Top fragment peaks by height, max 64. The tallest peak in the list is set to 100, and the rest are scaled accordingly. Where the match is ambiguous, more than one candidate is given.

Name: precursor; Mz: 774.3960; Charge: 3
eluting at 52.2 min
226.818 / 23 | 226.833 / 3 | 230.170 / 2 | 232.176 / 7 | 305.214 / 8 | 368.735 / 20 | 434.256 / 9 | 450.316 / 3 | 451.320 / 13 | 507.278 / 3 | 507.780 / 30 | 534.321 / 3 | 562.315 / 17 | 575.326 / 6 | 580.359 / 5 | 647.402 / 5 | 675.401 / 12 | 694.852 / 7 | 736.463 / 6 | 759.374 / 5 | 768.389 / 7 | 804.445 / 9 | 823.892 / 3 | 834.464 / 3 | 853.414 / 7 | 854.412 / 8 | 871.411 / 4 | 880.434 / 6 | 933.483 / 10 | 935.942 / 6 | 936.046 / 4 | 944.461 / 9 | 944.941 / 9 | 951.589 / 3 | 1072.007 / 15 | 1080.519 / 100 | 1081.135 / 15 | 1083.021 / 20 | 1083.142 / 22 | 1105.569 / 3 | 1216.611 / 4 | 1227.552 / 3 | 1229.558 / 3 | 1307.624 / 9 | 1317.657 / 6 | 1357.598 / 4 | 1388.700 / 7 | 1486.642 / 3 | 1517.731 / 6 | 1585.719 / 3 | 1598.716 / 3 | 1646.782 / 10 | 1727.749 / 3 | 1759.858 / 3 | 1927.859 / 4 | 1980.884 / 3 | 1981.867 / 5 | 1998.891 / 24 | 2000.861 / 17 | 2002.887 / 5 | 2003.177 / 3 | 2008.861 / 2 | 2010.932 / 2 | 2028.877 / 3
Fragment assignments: y(1) +K[TMTpro] = 451.320; y(2) +E = 580.359; y(3) +R = 736.463; y(3) 2+ = 368.735; y(5) 2+ +YD = 507.780; y(7) +SD = 1216.611; y(8) +T = 1317.657; y(9) +A = 1388.700; y(9) 2+ = 694.852; y(10) +E = 1517.731; y(10) 2+ = 759.374; y(11) +E = 1646.782; y(11) 2+ = 823.892; y(12) +I = 1759.858; y(12) 2+ = 880.434; y(13) 2+ +Q = 944.461; b(1) +[TMTpro]-Q[Deamidated] = 434.256; b(2) +Q = 562.315; b(3) +I = 675.401; b(4) +E = 804.445; b(5) +E = 933.483; b(7) +AT = 1105.569; b(9) +SD = 1307.624; b(11) +YD = 1585.719; b(12) 2+ +R = 871.411; b(13) 2+ +E = 935.942; y(4)-NH3 = 834.464; a(2) = 534.321; a(3) = 647.402; prec-H2O 3+ = 768.389; intact tag = 305.214
Sequence: [TMTpro]-Q[Deamidated]QIEEATSDYDREK[TMTpro]
Assignment confidence: 99%
Modifications: a TMTpro tag on the N-terminus, deamidation on Q1 and a TMTpro tag on K14
Chemical formula: C86[13C]14H159N21[15N]4O37
Mass error: -0.8 ppm
Bond coverage: 11 of 13
Measured neutral mass: 2320.166 Da

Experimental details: Enzyme: trypsin. MS used: Orbitrap Fusion Lumos.